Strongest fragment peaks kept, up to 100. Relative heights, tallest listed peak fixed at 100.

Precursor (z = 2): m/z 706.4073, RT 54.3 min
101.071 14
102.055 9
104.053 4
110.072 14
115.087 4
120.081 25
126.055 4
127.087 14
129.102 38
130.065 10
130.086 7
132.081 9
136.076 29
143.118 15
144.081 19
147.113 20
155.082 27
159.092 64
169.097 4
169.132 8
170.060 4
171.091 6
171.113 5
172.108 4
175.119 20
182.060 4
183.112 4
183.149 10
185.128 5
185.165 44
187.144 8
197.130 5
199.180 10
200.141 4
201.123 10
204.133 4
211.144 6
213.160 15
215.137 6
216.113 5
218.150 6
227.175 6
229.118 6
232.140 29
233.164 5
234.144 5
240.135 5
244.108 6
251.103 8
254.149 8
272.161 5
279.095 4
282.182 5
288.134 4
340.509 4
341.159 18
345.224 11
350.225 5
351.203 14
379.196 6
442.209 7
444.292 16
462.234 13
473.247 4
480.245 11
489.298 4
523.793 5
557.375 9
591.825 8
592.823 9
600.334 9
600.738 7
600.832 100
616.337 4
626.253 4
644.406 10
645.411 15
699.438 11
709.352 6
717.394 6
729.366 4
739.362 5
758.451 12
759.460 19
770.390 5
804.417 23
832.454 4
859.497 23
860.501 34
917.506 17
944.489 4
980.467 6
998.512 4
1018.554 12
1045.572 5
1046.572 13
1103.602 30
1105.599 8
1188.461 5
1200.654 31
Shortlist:
  IVPGWTNSIVIGR (99%)
Modifications: none
Intensity explained: 25%
Backbone bonds with an ion: 10 of 12
Stretches of unproven order: I1-V2, P3-G4
Fragment ions: y1 = 175.119, y2 = 232.140, y3 = 345.224, y4 = 444.292, y5 = 557.375, y6 = 644.406, y7 = 758.451, y8 = 859.497, y9 = 1045.572, y11++ = 600.334, b2 = 213.160, a2 = 185.165, internal VPG = 254.149, internal PGW = 341.159, internal PGWT = 442.209, imm. W = 159.092

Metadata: The sample derives from Diaphorina citri. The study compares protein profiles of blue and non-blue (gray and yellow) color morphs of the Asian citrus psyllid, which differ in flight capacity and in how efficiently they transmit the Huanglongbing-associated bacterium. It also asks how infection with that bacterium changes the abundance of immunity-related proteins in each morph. Whole psyllids cryoground, TCA/acetone precipitation, urea/TEAB resuspension, DTT reduction, MMTS alkylation, trypsin digestion, MCX SPE cleanup; LC-MS/MS on a Q Exactive. The sample was digested using trypsin. Acquisition was done on Q Exactive.